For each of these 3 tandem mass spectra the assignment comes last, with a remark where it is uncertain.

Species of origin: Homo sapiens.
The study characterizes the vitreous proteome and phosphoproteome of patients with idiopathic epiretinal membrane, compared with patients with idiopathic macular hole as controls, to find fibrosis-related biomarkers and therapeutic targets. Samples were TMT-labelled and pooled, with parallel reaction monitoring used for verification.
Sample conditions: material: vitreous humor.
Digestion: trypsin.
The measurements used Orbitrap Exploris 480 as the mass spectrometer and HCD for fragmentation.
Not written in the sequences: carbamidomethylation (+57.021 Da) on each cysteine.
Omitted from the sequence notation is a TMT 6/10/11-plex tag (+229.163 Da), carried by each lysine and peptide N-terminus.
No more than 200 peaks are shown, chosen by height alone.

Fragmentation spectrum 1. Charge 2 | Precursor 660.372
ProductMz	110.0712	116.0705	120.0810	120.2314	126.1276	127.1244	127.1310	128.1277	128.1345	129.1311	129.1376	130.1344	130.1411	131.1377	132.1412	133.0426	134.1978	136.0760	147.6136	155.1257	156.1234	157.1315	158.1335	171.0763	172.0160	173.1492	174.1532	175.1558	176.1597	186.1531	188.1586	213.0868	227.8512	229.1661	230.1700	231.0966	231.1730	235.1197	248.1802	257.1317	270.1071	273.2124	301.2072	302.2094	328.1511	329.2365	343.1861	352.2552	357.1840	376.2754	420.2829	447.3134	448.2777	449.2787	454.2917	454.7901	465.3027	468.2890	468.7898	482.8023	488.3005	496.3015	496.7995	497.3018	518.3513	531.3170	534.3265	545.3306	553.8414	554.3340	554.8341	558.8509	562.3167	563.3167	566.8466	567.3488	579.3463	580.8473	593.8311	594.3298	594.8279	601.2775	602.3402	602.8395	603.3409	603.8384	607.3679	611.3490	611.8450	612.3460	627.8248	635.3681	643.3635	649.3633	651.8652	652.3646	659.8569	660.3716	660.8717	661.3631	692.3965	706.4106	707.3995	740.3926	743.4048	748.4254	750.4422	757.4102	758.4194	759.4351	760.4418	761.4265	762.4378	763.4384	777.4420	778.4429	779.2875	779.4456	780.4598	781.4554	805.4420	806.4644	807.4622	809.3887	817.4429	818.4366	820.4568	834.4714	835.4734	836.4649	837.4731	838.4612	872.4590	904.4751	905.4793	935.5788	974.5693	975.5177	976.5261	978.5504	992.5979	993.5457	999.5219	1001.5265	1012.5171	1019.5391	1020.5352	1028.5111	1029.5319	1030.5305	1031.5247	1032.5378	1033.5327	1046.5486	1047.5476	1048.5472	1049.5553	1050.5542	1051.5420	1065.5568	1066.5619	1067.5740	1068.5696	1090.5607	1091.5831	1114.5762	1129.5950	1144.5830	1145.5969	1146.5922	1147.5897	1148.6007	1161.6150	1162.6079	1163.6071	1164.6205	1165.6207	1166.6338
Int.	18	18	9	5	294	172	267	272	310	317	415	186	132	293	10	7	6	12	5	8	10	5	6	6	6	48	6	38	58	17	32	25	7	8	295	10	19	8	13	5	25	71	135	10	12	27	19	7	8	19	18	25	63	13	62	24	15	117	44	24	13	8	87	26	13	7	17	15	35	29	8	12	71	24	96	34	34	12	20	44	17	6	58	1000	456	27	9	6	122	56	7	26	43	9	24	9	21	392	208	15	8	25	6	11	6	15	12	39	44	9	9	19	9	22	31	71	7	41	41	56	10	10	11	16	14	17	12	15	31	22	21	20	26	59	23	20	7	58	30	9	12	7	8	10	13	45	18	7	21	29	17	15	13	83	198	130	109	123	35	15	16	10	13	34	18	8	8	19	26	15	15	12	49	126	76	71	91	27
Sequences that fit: unassigned

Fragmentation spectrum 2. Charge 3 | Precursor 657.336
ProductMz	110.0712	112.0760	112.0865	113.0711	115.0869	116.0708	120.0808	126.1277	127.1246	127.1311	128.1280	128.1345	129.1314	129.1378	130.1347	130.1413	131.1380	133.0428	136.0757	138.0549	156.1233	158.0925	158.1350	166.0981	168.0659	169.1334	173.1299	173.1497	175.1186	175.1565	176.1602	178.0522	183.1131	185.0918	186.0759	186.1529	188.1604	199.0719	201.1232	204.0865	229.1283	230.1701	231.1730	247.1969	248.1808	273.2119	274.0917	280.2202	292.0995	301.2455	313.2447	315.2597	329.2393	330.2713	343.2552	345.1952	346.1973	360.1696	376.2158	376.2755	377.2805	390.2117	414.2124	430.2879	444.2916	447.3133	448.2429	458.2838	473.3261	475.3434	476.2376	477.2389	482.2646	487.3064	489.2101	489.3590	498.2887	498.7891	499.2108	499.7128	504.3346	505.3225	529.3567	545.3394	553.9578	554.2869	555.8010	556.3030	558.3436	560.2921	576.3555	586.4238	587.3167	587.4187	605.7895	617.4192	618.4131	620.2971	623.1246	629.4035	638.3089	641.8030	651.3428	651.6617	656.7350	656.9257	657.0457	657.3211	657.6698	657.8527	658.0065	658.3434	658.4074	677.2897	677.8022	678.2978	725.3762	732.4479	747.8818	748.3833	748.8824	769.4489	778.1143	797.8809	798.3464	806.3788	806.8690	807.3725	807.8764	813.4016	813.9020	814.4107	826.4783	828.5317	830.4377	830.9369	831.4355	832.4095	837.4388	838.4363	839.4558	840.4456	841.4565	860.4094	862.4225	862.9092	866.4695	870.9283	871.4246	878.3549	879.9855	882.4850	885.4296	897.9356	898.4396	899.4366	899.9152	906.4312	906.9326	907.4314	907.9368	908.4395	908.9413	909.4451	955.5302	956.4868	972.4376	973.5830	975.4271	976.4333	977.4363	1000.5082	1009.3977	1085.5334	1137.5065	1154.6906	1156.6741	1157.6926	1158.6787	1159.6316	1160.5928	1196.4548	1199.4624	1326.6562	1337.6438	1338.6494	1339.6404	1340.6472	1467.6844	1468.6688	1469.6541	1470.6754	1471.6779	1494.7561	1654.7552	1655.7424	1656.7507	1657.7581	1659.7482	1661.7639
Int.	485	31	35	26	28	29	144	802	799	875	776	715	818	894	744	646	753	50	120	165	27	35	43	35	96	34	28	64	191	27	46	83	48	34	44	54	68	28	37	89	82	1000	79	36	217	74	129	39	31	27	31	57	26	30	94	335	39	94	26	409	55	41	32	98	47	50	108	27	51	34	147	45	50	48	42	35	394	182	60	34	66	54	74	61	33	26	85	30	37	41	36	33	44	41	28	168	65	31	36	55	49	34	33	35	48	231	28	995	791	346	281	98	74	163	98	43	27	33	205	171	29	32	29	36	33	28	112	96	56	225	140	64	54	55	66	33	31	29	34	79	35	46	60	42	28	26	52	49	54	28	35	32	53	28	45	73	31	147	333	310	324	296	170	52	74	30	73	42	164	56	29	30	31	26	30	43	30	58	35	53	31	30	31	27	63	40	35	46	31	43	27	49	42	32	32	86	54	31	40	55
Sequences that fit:
* DMPASEDLQDLQK plus a sodium ion in place of a proton (+21.982 Da), site not determined - 0.90
Identified fragments: tag ion (230.1701) | tag reporter (129.1378) | tag reporter (127.1311) | tag reporter (129.1314) | tag reporter (126.1277) | tag reporter (127.1246) | tag reporter (128.1280) | tag reporter (131.1380) | tag reporter (130.1347) | tag reporter (128.1345) | tag reporter (130.1413) | y1+ (376.2755) | b1+ (345.1952) | y12++ (813.4016) | y11++ (747.8818) | y11++ isotope (748.3833) | y3+ (617.4192) | b2+ (476.2376) | y12++ isotope (813.9020) | a2+ (448.2429) | y7++ (555.8010) | tag ion isotope (231.1730) | y2+ (504.3346) | y12++ 2nd isotope (814.4107) | y1+ isotope (377.2805) | b2+ isotope (477.2389) | y6+ (973.5830) | b6+ (860.4094) | b1+ isotope (346.1973) | parent-NH3+++ (651.6617) | parent-H2O+++ (651.3428) | y4+ (732.4479) | y11+ (1494.7561) | y7++ isotope (556.3030) | a6+ (832.4095) | y11++ 2nd isotope (748.8824) | y9+ (1326.6562)

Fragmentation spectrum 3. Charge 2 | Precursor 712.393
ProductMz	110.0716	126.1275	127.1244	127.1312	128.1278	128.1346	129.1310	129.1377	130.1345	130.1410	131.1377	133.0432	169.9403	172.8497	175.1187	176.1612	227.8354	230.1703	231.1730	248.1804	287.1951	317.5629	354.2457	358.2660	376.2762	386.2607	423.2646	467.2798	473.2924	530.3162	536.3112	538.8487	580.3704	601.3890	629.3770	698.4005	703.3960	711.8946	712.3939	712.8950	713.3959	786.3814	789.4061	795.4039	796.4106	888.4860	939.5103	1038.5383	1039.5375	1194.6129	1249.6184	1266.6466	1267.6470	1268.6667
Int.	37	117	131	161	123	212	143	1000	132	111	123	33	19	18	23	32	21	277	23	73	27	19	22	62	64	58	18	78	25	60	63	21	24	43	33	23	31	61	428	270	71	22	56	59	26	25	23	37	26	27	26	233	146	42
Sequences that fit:
* GVSGVCVCK - 0.99
Identified fragments: tag reporter (129.1377) | parent++ (712.3939) | tag ion (230.1703) | parent++ isotope (712.8950) | tag reporter (128.1346) | tag reporter (127.1312) | tag reporter (129.1310) | tag reporter (130.1345) | tag reporter (127.1244) | tag reporter (128.1278) | tag reporter (131.1377) | tag reporter (126.1275) | tag reporter (130.1410) | parent++ 2nd isotope (713.3959) | y1+ (376.2762) | y2+ (536.3112) | a2+ (358.2660) | b4+ (530.3162) | y4+ (795.4039) | b2+ (386.2607) | b6+ (789.4061) | a5+ (601.3890) | y7+ (1038.5383) | b5+ (629.3770) | Imm-C(cam) (133.0432) | parent-H2O++ (703.3960) | b1+ (287.1951) | y7+ isotope (1039.5375) | y4+ isotope (796.4106) | b7+ (888.4860) | b3+ (473.2924) | tag ion isotope (231.1730)